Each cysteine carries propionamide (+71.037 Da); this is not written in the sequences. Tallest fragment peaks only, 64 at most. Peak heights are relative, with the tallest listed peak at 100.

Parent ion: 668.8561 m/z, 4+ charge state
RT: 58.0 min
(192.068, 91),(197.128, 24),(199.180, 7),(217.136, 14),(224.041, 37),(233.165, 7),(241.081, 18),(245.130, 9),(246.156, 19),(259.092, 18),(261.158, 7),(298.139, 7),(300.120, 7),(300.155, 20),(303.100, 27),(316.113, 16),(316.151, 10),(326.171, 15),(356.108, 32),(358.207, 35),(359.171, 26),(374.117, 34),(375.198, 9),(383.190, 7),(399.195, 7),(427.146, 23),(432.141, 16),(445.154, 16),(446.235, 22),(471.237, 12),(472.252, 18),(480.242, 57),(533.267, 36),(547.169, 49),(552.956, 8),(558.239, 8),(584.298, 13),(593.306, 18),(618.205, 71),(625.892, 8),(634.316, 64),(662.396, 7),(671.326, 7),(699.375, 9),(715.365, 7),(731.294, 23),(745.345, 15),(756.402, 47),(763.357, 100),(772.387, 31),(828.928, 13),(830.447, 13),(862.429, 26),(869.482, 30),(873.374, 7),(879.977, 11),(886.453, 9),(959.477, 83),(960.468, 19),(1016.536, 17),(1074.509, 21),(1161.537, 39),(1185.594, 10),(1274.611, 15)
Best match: KQKVEGSEPTTPFNLFIGNLNPNK
Confidence: 90%
Mods: none; Molecular formula: C120H190N32O37; Monoisotopic mass: 2671.3970 Da; Precursor error: -0.6 ppm; Backbone bonds with an ion: 11 of 23; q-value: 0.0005; Source protein: Nucleolin (Ncl, P09405); Position in protein: 297-320; Precursor neutral mass: 2671.395 Da; Order taken from the database: K1-E8, P9-T11, P12-F13, N19-L20, N23-K24
Peak identities: y2 at 261.158, y3 at 358.207, y4 at 472.252, b15³⁺ at 552.956, b11-H2O²⁺ at 584.298, b11²⁺ at 593.306, y6 at 699.375, b13²⁺ at 715.365, y7 at 756.402, b14²⁺ at 772.387, b15²⁺ at 828.928, y8 at 869.482, b8 at 886.453, y9 at 1016.536, b11 at 1185.594

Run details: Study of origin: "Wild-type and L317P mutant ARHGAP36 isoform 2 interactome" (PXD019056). The analysed material came from Mus musculus. Conditions of this sample: strain: NIH-3T3; material: fibroblast cells; treatment: retroviral transduction of ARHGAP36-LAP; time: 24 hours after transduction; medium: DMEM with 10% calf serum; extract: LAP tandem affinity purification (anti-GFP and S-protein beads), on-bead digest. For digestion, trypsin was used.